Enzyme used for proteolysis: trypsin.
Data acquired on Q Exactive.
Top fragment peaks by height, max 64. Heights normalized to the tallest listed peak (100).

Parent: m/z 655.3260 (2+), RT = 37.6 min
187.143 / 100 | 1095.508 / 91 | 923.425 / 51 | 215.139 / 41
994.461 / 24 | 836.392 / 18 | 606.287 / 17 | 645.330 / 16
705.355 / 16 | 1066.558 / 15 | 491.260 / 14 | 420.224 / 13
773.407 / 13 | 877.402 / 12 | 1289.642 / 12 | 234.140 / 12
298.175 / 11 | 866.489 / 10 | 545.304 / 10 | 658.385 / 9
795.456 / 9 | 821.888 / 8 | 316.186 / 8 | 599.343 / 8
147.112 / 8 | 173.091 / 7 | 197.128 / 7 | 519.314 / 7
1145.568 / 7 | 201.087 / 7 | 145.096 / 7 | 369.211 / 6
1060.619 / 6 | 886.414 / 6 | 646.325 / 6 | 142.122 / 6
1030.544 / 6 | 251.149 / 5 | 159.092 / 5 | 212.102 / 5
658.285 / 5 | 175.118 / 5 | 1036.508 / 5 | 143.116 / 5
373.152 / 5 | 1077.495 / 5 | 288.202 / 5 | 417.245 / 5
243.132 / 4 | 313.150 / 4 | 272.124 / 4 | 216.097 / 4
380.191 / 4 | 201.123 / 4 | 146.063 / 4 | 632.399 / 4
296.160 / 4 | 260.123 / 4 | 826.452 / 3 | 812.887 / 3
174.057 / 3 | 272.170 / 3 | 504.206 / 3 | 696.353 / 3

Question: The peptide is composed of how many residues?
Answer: 12 residues in total.

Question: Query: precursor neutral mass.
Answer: By the relation M = (m/z − 1.00728) × 2, M is 1308.637 Da.

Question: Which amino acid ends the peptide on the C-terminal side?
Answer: Lysine, K.

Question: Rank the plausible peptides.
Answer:
1) TITASMVDAWSK: very high, 99%

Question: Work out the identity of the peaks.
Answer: y1 (147.11); y2 (234.14); y3 (420.22); y4 (491.26); y5 (606.29); y6 (705.36); y7 (836.39); y8 (923.43); y9 (994.46); y10 (1095.51); b2 (215.14); b3 (316.19); y10-H2O (1077.50); b2-H2O (197.13); b3-H2O (298.18); b4-H2O (369.21); a2 (187.14); prec-H2O++ (646.33); int TA-CO (145.10); int TA (173.09); int TAS (260.12); int DAW (373.15); imm W (159.09)

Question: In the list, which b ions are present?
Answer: b2 and b3.

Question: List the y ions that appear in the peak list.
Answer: y1, y2, y3, y4, y5, y6, y7, y8, y9 and y10.

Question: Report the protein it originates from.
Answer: Nucleolar complex-associated protein 2 (NOC2, Q9ZPV5), residues 129 to 140; it is shared, with other genes numbering 1.